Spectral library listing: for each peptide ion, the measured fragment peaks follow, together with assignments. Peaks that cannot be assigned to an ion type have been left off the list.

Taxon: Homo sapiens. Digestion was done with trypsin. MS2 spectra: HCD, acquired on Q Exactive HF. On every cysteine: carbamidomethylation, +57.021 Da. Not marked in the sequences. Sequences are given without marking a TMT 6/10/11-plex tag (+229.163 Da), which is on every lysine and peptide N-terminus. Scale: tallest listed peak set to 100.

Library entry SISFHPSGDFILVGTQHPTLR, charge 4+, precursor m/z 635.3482
110.072=100[immonium H]  120.081=37[immonium F]  157.097=7[int. VG]  158.092=6[y1-NH3]  171.113=3[int. PT-CO]  175.119=15[y1]  181.097=3[int. PT-H2O]  185.092=5[int. PS]
199.108=3[int. PT]  224.103=2[int. PSG-H2O]  230.170=19[intact tag]  233.165=2[int. FI-CO]  235.109=2[int. SF]  235.119=12[int. HP]  242.113=3[int. PSG]  260.088=7[int. SGD]
261.160=2[int. FI]  263.103=2[int. DF]  270.182=3[int. LVG]  271.177=3[y2-NH3]  288.203=3[y2]  312.184=2[y5++]  317.202=9[b1]  320.124=4[int. GDF]
357.140=32[int. PSGD]  389.251=4[y3]  401.227=6[b5++]  402.291=3[a2]  407.156=3[int. SGDF]  424.194=3[int. GTQH]  430.286=12[b2]  468.293=4[y4-H2O]
469.277=9[y4-NH3]  486.304=46[y4]  489.324=4[a3]  493.269=3[b7++]  499.308=10[b3-H2O]  504.209=9[int. PSGDF]  517.319=33[b3]  521.779=2[b8++]
570.288=3[b9-H2O++]  579.293=55[b9++]  606.336=2[y5-NH3]  617.293=5[int. PSGDFI]  623.362=14[y5]  643.822=2[b10-H2O++]  646.376=10[b4-H2O]  652.827=30[b10++]
664.387=36[b4]  709.369=9[b11++]  734.393=4[y6-NH3]  751.421=7[y6]  765.912=3[b12++]  773.451=15[a5]  801.446=35[b5]  852.468=5[y7]
891.480=3[y8-H2O]  909.490=27[y8]  1008.559=15[y9]  1121.643=12[y10]
Reliability: 99%

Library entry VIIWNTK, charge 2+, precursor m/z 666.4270
159.092=23[immonium W]  230.170=100[intact tag]  301.244=22[a1]  329.238=36[b1]  376.276=26[y1]  414.328=6[a2]  442.323=30[b2]  459.313=2[y2-H2O]
477.324=14[y2]  527.412=3[a3]  555.407=16[b3]  573.357=2[y3-H2O]  574.338=2[y3-NH3]  591.367=15[y3]  713.492=2[a4]  741.488=3[b4]
760.420=2[y4-NH3]  777.446=15[y4]  855.531=3[b5]  890.530=7[y5]  1003.614=4[y6]
Reliability: 99%

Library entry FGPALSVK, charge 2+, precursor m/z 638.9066
120.081=4[immonium F]  141.102=2[int. PA-CO]  155.082=3[int. GP]  169.097=4[int. PA]  226.119=7[int. GPA]  230.170=100[intact tag]  282.181=2[int. PAL]  339.203=2[int. GPAL]
349.244=24[a1]  359.249=1[y1-NH3]  369.214=2[int. PALS]  376.276=34[y1]  377.239=25[b1]  406.265=2[a2]  434.260=21[b2]  475.344=12[y2]
531.313=3[b3]  562.377=27[y3]  574.356=13[a4]  602.351=18[b4]  675.461=12[y4]  687.440=10[a5]  715.434=14[b5]  746.497=4[y5]
774.472=4[a6]  784.457=5[b6-H2O]  802.466=15[b6]  843.551=11[y6]  873.538=3[a7]  882.561=2[y7-H2O]  883.522=2[b7-H2O]  900.572=20[y7]
901.531=3[b7]
Reliability: 99%

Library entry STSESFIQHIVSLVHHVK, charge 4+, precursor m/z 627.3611
110.072=100[immonium H]  120.081=27[immonium F]  185.165=2[int. IV-CO]  201.123=2[int. SL]  209.140=8[int. VH-CO]  213.160=2[int. IV]  223.155=10[int. HI-CO]  230.170=16[intact tag]
237.135=6[int. VH]  242.150=2[int. IQ]  247.130=2[int. HH-CO]  251.150=7[int. HI]  266.125=3[int. QH]  275.125=5[int. HH]  282.181=4[int. IVS-H2O]  300.192=3[int. IVS]
306.705=12[y3++]  317.202=2[b1]  350.219=2[y7+++]  374.194=2[int. VHH]  375.235=5[y4++]  376.276=37[y1]  379.209=4[int. IQH]  418.250=2[b2]
437.251=3[int. HIVS]  475.344=40[y2]  487.271=2[b3-H2O]  505.282=4[b3]  524.827=2[y7++]  574.362=2[y8++]  606.330=4[a4]  612.404=21[y3]
615.306=2[b9-NH3++]  623.817=13[b9++]  630.902=1[y9++]  634.325=16[b4]  680.359=5[b10++]  693.362=5[a5]  699.433=2[y10++]  703.346=13[b5-H2O]
721.356=30[b5]  729.893=3[b11++]  749.464=10[y4]  764.403=5[b12-H2O++]  764.906=5[b12-H2O++ isotope]  840.430=11[a6]  848.530=2[y5]  850.414=7[b6-H2O]
868.425=25[b6]  953.515=2[a7]  981.509=13[b7]  1048.646=3[y7]  1109.568=18[b8]  1147.715=2[y8]
Reliability: 99%

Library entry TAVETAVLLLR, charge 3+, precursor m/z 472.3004
143.118=10[int. AV-CO]  145.097=11[int. TA-CO]  158.093=17[y1-NH3]  171.113=5[int. AV]  173.092=7[int. TA]  175.119=65[y1]  185.165=15[int. VL-CO]  199.181=25[int. LL-CO]
213.160=18[int. VL]  227.175=22[int. LL]  230.170=41[intact tag]  271.176=27[y2-NH3]  272.160=6[int. TAV]  284.197=8[int. AVL]  288.203=25[y2]  303.223=4[a1]
326.244=4[int. VLL]  331.216=29[b1]  374.260=13[a2]  384.245=8[b2-H2O]  384.260=11[y3-NH3]  397.282=4[int. AVLL]  401.287=46[y3]  402.255=100[b2]
497.345=5[y4-NH3]  501.323=96[b3]  514.371=84[y4]  602.372=11[a4]  613.440=56[y5]  630.366=71[b4]  684.477=24[y6]  703.419=5[a5]
713.403=45[b5-H2O]  731.414=32[b5]  774.455=3[a6]  784.440=13[b6-H2O]  785.523=11[y7]  802.452=21[b6]  896.555=4[y8-H2O]  901.520=4[b7]
Reliability: 99%

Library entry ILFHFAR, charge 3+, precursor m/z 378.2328
110.072=100[immonium H]  112.087=3[immonium R-NH3]  120.081=72[immonium F]  158.092=12[y1-NH3]  175.119=36[y1]  191.118=9[int. FA-CO]  219.113=7[int. FA]  229.130=9[y2-NH3]
230.170=44[intact tag]  246.156=14[y2]  257.140=9[int. FH-CO]  265.645=8[y4++]  285.134=14[int. FH]  315.259=29[a1]  343.254=66[b1]  376.198=5[y3-NH3]
393.224=36[y3]  398.218=2[int. LFH]  428.343=8[a2]  432.202=1[int. FHF]  456.338=50[b2]  513.257=2[y4-NH3]  530.283=12[y4]  575.412=7[a3]
603.407=11[b3]  677.351=3[y5]  790.435=1[y6]
Reliability: 99%